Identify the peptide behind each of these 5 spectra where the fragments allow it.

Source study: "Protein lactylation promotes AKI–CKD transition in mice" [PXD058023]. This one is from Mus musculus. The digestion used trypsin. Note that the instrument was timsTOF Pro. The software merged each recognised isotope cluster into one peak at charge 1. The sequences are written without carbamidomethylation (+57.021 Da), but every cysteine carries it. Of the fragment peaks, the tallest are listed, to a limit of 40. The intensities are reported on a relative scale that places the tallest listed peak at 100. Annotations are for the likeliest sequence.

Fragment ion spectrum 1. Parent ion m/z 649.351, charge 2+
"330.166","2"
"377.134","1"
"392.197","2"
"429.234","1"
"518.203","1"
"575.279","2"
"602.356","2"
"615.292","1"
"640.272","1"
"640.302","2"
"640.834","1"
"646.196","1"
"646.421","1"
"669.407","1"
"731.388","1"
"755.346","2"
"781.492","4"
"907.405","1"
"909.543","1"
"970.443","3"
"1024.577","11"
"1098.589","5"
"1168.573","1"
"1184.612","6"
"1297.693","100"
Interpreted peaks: parent-NH3 2+ = 640.834 | y6 = 781.492 | y7 = 909.543 | y8 = 1024.577 | y9 = 1184.612 | parent = 1297.693
Proposed sequence: ICDQLK(hib)GHLK
Estimated probability: 25%
Alternatives: ICDQLKGHLK(hib) (confidence 15%)
Too few site-determining ions to place the modification firmly.

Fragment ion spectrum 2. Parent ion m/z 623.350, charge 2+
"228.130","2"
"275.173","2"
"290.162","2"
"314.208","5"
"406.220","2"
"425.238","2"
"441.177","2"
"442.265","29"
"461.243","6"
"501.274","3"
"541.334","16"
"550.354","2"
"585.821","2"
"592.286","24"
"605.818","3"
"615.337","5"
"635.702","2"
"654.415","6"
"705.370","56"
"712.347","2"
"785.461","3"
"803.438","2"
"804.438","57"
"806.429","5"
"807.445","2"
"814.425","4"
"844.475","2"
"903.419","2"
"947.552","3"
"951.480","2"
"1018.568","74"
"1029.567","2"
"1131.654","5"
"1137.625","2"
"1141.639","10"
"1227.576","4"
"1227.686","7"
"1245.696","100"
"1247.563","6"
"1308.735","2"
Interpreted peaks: internal K(hib)V = 314.208 | b3-NH3 = 425.238 | b3 = 442.265 | y4 = 461.243 | y8-NH3 2+ = 501.274 | b4 = 541.334 | y5 = 592.286 | b5 = 654.415 | y6 = 705.370 | b6 = 785.461 | y7 = 804.438 | y8 = 1018.568 | y9 = 1131.654 | parent = 1245.696
Proposed sequence: NIK(hib)VIMATNR
Estimated probability: 45%
Alternatives: NIK(hib)VLMATNR (confidence 45%)
I/L variants: identical fragment masses.

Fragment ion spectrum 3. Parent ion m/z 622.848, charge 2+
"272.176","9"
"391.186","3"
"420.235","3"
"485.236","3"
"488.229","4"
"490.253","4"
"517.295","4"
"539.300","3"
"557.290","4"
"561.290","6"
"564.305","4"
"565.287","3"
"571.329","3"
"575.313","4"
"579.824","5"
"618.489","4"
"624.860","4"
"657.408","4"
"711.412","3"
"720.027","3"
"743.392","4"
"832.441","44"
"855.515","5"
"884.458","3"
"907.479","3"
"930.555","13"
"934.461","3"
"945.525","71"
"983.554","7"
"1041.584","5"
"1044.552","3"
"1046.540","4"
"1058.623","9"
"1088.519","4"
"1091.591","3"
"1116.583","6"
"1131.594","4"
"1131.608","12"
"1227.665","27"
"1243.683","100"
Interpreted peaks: a2 = 272.176 | y3 = 391.186 | y4 = 490.253 | y9-H2O 2+ = 557.290 | y5 = 561.290 | internal WLGK(hib) = 571.329 | y7 = 832.441 | y8 = 945.525 | b8 = 983.554 | y9 = 1131.608
Proposed sequence: LWLGK(hib)AVEDK
Estimated probability: 90%
Alternatives: none in contention
Mods: hydroxyisobutyrylation on K5; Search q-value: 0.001; Order not fixed by the main ion series: G4-K5, D9-K10

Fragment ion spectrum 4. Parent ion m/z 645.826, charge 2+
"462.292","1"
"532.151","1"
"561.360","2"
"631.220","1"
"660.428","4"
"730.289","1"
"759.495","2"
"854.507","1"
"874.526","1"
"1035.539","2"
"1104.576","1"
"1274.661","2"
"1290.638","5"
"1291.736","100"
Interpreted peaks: y3 = 462.292 | b5 = 532.151 | y4 = 561.360 | b6 = 631.220 | y5 = 660.428 | b7 = 730.289 | y6 = 759.495 | y7 = 874.526 | y9 = 1104.576 | parent = 1290.638
Proposed sequence: ADDDDVVVK(hib)TK
Estimated probability: 40%
Alternatives: none in contention

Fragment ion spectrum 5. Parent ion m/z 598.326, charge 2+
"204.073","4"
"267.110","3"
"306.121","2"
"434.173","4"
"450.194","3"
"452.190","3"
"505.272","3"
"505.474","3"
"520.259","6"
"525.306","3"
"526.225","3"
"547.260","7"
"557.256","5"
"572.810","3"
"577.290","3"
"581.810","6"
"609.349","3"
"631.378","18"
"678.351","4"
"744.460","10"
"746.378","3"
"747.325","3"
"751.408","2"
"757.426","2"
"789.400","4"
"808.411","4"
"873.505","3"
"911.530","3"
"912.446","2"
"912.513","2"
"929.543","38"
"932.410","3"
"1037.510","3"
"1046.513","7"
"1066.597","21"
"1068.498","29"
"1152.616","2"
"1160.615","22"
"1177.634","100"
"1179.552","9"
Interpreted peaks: b2 = 267.110 | b3-H2O = 306.121 | b4-H2O = 434.173 | b4 = 452.190 | b5-H2O = 547.260 | y4 = 631.378 | b6 = 678.351 | y5 = 744.460 | b7-H2O = 789.400 | y7-H2O = 911.530 | y7-NH3 = 912.513 | y7 = 929.543 | y8 = 1066.597
Proposed sequence: EHGQLLEK(hib)R
Estimated probability: 90%
Alternatives: none in contention
Mods: hydroxyisobutyrylation on K8; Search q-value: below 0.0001; Order not fixed by the main ion series: G3-Q4, E7-R9